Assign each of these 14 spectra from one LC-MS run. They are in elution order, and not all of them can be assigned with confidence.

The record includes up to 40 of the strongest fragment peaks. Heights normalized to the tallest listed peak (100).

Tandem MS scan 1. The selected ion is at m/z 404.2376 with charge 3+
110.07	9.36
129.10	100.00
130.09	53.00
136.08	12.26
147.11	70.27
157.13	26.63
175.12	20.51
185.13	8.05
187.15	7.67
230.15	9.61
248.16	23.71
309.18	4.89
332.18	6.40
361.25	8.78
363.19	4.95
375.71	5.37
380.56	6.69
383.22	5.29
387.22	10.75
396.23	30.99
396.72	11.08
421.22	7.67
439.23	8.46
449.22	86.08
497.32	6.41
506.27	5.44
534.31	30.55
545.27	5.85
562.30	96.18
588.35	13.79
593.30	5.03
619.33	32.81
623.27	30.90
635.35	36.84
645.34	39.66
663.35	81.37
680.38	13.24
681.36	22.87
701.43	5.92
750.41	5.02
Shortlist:
1) APGANVIAQNKK (90%)
Mods: none
Precursor error: +6.6 ppm
Matched intensity: 26%
Annotation: y1 at 147.11; y5 at 588.35; y6 at 701.43; y11+++ at 380.56; y1-H2O at 129.10; y1-NH3 at 130.09

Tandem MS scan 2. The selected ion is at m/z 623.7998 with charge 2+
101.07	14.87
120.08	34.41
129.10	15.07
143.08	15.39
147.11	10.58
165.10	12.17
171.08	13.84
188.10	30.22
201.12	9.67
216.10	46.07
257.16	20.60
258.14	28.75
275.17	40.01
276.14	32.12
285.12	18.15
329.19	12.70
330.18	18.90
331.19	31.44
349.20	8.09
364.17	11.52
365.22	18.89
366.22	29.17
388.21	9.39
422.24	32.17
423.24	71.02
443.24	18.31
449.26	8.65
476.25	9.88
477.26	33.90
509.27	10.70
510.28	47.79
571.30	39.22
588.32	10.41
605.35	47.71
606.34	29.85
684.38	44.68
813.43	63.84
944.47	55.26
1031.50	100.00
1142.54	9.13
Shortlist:
1) NTSMEIQNGPR (99%)
Mods: none
Precursor error: +6.3 ppm
Matched intensity: 40%
Annotation: y3 at 329.19; y4 at 443.24; y5 at 571.30; y6 at 684.38; y7 at 813.43; y8 at 944.47; y9 at 1031.50; b2 at 216.10; b3-H2O at 285.12; a2 at 188.10; immonium Q at 101.07

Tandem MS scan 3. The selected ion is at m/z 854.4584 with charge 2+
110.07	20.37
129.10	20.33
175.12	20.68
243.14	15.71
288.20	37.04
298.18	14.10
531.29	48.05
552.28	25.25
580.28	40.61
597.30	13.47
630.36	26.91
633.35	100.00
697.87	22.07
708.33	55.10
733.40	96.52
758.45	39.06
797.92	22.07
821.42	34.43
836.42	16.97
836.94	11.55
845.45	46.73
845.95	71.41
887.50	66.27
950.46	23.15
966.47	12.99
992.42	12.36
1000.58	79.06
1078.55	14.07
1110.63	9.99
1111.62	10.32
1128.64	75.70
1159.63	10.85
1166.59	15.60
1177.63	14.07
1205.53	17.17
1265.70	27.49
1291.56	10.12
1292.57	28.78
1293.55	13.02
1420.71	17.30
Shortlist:
1) LEAEHQIEKVGGELR (99%)
Mods: none
Precursor error: +4.2 ppm
Matched intensity: 84%
Annotation: y1 at 175.12; y2 at 288.20; y5 at 531.29; y6 at 630.36; y7 at 758.45; y8 at 887.50; y9 at 1000.58; y10 at 1128.64; y11 at 1265.70; y11++ at 633.35; y12++ at 697.87; y13++ at 733.40; y14++ at 797.92; b2 at 243.14; b5 at 580.28; b6 at 708.33; b7 at 821.42; b8 at 950.46; b9 at 1078.55; b10 at 1177.63; b13 at 1420.71; y10-H2O at 1110.63; y10-NH3 at 1111.62; a5 at 552.28; precursor-H2O++ at 845.45; precursor-NH3++ at 845.95; immonium H at 110.07

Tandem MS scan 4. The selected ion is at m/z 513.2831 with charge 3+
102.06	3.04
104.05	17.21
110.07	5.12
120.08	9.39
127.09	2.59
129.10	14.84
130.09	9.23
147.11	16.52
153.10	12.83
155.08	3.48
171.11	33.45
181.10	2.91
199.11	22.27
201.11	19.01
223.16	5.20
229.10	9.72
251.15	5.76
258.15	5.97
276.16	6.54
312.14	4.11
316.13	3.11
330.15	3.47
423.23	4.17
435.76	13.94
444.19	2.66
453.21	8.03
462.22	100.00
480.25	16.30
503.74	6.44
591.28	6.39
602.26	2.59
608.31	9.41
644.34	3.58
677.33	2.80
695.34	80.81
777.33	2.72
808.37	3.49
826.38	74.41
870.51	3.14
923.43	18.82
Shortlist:
1) HLPQIFAKDHGFK (60%)
Annotation: y1 at 147.11; y11++ at 644.34; b2 at 251.15; y1-H2O at 129.10; y1-NH3 at 130.09; a2 at 223.16; immonium H at 110.07; immonium F at 120.08

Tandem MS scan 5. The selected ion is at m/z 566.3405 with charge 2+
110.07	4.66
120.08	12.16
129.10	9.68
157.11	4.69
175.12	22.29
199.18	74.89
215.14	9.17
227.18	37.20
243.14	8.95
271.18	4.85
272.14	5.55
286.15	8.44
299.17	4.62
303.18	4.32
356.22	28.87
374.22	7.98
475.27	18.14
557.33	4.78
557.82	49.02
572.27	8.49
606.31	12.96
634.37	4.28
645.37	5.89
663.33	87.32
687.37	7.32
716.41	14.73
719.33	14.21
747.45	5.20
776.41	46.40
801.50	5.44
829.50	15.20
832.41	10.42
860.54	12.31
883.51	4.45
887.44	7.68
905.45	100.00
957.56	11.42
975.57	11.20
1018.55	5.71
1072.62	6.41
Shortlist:
1) RDIIFALQR (99%)
Mods: none
Precursor error: +9.2 ppm
Matched intensity: 27%
Annotation: y1 at 175.12; y2 at 303.18; y5 at 634.37; y6 at 747.45; y7 at 860.54; y8 at 975.57; b2 at 272.14; b5 at 645.37; b6 at 716.41; b7 at 829.50; b8 at 957.56; y1-H2O at 157.11; y2-NH3 at 286.15; a7 at 801.50; precursor-H2O++ at 557.33; precursor-NH3++ at 557.82; immonium F at 120.08
Further peaks fit a co-eluting peptide: LIELGMTAAGR, charge 2, m/z 566.32; its peaks: b2 at 227.18; b3 at 356.22; y4 at 374.22; y5 at 475.27; y6 at 606.31; y7 at 663.33; y8 at 776.41; y9 at 905.45; y10 at 1018.55

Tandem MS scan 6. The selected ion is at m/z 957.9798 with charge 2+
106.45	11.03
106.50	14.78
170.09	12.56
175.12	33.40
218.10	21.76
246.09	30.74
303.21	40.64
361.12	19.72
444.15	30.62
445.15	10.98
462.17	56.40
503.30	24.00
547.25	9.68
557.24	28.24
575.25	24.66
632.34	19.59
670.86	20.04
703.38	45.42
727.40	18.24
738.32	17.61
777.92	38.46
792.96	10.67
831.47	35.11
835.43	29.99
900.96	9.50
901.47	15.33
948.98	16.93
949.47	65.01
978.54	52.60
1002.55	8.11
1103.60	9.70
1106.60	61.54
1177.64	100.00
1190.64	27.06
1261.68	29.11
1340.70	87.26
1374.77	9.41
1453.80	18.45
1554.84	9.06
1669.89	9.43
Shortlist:
1) NMDTLYAQFKAEAEKR (99%)
Mods: none
Precursor error: +7.6 ppm
Matched intensity: 83%
Annotation: y1 at 175.12; y2 at 303.21; y4 at 503.30; y5 at 632.34; y6 at 703.38; y7 at 831.47; y8 at 978.54; y9 at 1106.60; y10 at 1177.64; y11 at 1340.70; y11++ at 670.86; y12++ at 727.40; y13 at 1554.84; y13++ at 777.92; y14++ at 835.43; y15++ at 900.96; b2 at 246.09; b3 at 361.12; b4 at 462.17; b5 at 575.25; b6 at 738.32; b4-H2O at 444.15; b5-H2O at 557.24; a2 at 218.10; precursor-H2O++ at 948.98; precursor-NH3++ at 949.47

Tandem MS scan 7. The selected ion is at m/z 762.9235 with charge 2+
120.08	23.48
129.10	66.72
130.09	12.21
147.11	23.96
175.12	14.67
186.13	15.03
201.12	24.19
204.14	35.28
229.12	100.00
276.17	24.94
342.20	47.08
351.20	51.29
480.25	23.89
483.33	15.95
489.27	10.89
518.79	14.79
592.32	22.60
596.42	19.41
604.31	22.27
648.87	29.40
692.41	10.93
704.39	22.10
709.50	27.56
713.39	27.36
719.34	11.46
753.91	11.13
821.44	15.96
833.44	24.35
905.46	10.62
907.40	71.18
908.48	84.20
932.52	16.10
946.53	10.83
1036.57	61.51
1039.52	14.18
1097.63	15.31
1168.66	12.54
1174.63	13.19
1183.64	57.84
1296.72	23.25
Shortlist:
1) VEIFKSEVIEFGK (50%)
2) VEIFKSEVLEFGK (50%)
Leucine and isoleucine cannot be told apart here.
Annotation (best match): y1 at 147.11; y2 at 204.14; y3 at 351.20; y4 at 480.25; y6 at 692.41; y7 at 821.44; y8 at 908.48; y9 at 1036.57; y9++ at 518.79; y10 at 1183.64; y10++ at 592.32; y11 at 1296.72; y11++ at 648.87; y12++ at 713.39; b2 at 229.12; b3 at 342.20; b7 at 833.44; b8 at 932.52; b10 at 1174.63; y1-H2O at 129.10; y1-NH3 at 130.09; y2-H2O at 186.13; a2 at 201.12; precursor-H2O++ at 753.91; int. FK at 276.17; immonium F at 120.08

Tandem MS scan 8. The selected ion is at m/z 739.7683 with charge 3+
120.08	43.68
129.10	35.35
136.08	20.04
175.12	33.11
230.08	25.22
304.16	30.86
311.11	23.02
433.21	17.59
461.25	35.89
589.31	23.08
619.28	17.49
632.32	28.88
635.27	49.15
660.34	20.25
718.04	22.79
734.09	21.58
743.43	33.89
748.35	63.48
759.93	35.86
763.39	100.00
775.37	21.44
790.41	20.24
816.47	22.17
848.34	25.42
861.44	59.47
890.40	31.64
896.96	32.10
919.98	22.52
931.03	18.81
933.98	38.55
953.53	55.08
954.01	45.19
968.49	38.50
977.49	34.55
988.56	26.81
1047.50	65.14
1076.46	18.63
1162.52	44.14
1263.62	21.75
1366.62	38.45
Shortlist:
1) KLDTKLPHLLELLNREER (90%)
Mods: none
Precursor error: +8.5 ppm
Matched intensity: 16%
Annotation: y1 at 175.12; y2 at 304.16; y4 at 589.31; y12++ at 759.93; y13++ at 816.47; y15++ at 931.03; y16++ at 988.56; precursor-NH3+++ at 734.09
Further peaks fit a co-eluting peptide: IGFDGELIDTDER, charge 2, m/z 740.35; its peaks: b4 at 433.21; b6 at 619.28; y5 at 635.27; y6 at 748.35; y7 at 861.44; y9 at 1047.50; y10 at 1162.52; y12 at 1366.62

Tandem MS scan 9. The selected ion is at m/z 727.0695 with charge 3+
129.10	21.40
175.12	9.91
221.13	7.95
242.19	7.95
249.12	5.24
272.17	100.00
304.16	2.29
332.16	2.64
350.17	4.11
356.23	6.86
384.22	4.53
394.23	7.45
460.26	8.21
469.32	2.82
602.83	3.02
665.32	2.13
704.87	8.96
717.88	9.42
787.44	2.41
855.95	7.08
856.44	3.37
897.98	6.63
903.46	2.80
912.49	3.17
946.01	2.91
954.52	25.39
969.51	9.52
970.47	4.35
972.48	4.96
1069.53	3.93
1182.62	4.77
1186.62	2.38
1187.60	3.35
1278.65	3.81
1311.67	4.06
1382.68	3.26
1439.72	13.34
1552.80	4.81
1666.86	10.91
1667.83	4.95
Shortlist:
1) LKNLGAEIVQDGLRIDGDPR (90%)
Mods: none
Precursor error: +5.0 ppm
Matched intensity: 51%
Annotation: y1 at 175.12; y2 at 272.17; y16++ at 855.95; y17++ at 912.49; y18++ at 969.51; b2 at 242.19; b3 at 356.23; b4 at 469.32; b18++ at 954.52; b18-NH3++ at 946.01
Further peaks fit a co-eluting peptide: TFTLSDIVDRER, charge 2, m/z 726.38; its peaks: b2 at 249.12; y2 at 304.16; b3 at 350.17; y3 at 460.26; b6 at 665.32; y6 at 787.44

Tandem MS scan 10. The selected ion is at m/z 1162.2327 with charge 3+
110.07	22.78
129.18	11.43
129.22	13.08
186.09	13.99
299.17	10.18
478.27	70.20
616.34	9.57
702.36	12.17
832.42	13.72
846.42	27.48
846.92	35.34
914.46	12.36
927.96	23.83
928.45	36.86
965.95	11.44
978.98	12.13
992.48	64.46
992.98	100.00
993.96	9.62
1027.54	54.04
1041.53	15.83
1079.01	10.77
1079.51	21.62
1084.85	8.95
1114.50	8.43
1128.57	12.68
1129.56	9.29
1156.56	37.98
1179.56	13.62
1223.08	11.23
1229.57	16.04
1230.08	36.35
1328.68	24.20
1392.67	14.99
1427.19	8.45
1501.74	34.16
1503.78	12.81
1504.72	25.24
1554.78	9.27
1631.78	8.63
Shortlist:
1) GQLFGPGRVDGPFPEHYEPFESPLESHPFSK (90%)
Mods: none
Precursor error: +6.8 ppm
Matched intensity: 73%
Annotation: y4 at 478.27; y6 at 702.36; y9 at 1041.53; y10 at 1128.57; y13 at 1501.74; y16++ at 965.95; y18++ at 1079.01; y21++ at 1229.57; b2 at 186.09; b3 at 299.17; b10 at 1027.54; b13 at 1328.68; b15 at 1554.78; b16++ at 846.42; b17++ at 927.96; b18++ at 992.48; precursor-NH3+++ at 1156.56; immonium H at 110.07; b16++ M+1 at 846.92; b17++ M+1 at 928.45; b18++ M+1 at 992.98; y18++ M+1 at 1079.51

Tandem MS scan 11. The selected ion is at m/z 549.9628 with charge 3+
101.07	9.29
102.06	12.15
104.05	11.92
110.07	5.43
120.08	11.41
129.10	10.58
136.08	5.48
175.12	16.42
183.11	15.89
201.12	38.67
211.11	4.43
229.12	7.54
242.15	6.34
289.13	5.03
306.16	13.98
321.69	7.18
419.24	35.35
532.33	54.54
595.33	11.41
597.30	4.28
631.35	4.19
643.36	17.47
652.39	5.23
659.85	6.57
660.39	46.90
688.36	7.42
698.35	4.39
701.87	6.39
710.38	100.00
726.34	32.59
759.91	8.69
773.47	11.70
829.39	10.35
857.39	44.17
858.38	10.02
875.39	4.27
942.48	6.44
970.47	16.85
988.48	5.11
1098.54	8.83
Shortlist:
1) EVTEREMLQLLMR (99%)
Mods: none
Precursor error: +11.0 ppm
Matched intensity: 85%
Annotation: y1 at 175.12; y2 at 306.16; y3 at 419.24; y4 at 532.33; y5 at 660.39; y6 at 773.47; y9++ at 595.33; y10++ at 659.85; y11++ at 710.38; y12++ at 759.91; b2 at 229.12; b7 at 875.39; b8 at 988.48; y2-NH3 at 289.13; y5-NH3 at 643.36; y11-NH3++ at 701.87; b2-H2O at 211.11; b5-H2O at 597.30; b6-H2O at 726.34; b7-H2O at 857.39; b7-NH3 at 858.38; b8-H2O at 970.47; b9-H2O at 1098.54; a1 at 102.06; a2 at 201.12; int. LQ at 242.15; immonium Q at 101.07; immonium M at 104.05

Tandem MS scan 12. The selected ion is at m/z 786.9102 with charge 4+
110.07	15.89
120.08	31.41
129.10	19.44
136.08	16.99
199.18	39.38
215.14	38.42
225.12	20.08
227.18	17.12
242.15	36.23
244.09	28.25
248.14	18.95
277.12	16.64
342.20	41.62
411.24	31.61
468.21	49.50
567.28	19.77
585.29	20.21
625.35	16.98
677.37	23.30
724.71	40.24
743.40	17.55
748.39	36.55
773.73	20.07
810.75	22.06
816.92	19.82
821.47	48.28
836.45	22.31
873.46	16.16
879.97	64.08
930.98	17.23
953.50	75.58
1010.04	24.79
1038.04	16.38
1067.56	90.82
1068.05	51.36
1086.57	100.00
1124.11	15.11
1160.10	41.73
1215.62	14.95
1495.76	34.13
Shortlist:
1) ELGADVIQFPTIDIHPLDDYAPVHEAIR (90%)
Mods: none
Precursor error: +6.0 ppm
Matched intensity: 62%
Annotation: y5 at 625.35; y7 at 821.47; y7++ at 411.24; y13 at 1495.76; y13++ at 748.39; y14++ at 816.92; y15++ at 873.46; y16++ at 930.98; y18++ at 1038.04; y19++ at 1086.57; y19+++ at 724.71; y20++ at 1160.10; y20+++ at 773.73; b6 at 585.29; y21-NH3++ at 1215.62; b2-H2O at 225.12; b5-H2O at 468.21; b6-H2O at 567.28; a2 at 215.14; int. IQ at 242.15; int. GAD at 244.09; int. IDI at 342.20; int. PTIDIH at 677.37; immonium H at 110.07; immonium F at 120.08; immonium Y at 136.08

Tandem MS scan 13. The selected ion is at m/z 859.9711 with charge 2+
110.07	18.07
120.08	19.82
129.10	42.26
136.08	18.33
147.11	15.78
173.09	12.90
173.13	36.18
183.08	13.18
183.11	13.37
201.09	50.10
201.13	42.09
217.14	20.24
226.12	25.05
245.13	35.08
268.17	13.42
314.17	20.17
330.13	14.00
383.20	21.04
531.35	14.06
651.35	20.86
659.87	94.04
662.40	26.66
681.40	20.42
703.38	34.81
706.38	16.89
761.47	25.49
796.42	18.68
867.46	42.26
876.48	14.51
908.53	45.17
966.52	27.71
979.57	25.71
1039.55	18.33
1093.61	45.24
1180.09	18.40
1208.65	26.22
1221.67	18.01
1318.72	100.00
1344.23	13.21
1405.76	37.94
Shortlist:
1) EAISPQNAFVMASLLK (99%)
Mods: none
Precursor error: +11.8 ppm
Matched intensity: 62%
Annotation: y1 at 147.11; y5 at 531.35; y6 at 662.40; y7 at 761.47; y8 at 908.53; y9 at 979.57; y10 at 1093.61; y11 at 1221.67; y12 at 1318.72; y12++ at 659.87; y13 at 1405.76; y13++ at 703.38; b2 at 201.09; b3 at 314.17; y1-H2O at 129.10; y12-NH3++ at 651.35; b2-H2O at 183.08; b4-H2O at 383.20; a2 at 173.09; int. PQ at 226.12; immonium F at 120.08
Further peaks fit a co-eluting peptide: VTVGSVAHPMEEKHWIEWIELVADGVSYKK, charge 4, m/z 860.20; its peaks: b2 at 201.13; y6 at 681.40; y7 at 796.42; y8 at 867.46; y9 at 966.52; y11 at 1208.65

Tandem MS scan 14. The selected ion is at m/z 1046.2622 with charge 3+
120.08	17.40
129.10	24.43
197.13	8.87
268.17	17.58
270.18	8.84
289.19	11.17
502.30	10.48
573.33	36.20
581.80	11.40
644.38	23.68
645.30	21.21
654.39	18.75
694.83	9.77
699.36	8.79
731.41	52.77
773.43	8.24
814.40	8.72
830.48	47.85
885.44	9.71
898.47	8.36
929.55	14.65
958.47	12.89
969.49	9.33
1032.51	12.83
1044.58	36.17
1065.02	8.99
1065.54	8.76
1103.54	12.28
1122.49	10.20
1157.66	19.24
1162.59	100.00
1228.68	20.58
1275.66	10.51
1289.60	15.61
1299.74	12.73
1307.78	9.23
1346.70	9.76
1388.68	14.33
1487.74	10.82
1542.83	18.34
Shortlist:
1) VGIVLGTGLGALANAVTSPVAIPYESLPGFPR (90%)
Mods: none
Precursor error: +10.1 ppm
Matched intensity: 35%
Annotation: y7 at 773.43; y9 at 1065.54; y10 at 1162.59; y10++ at 581.80; y11 at 1275.66; y12 at 1346.70; y14 at 1542.83; b3 at 270.18; b15 at 1307.78; y8-NH3 at 885.44; a2 at 129.10; int. PVA at 268.17; immonium F at 120.08

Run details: Species listed for the study: Nitratidesulfovibrio vulgaris str. Hildenborough and Methanococcus maripaludis S2. Recorded for this sample: material: whole cells; medium: CCMA medium, anaerobic, 37 °C; time: stationary phase. Protease: trypsin. Spectra were acquired by HCD fragmentation; the instrument was Orbitrap Exploris 480.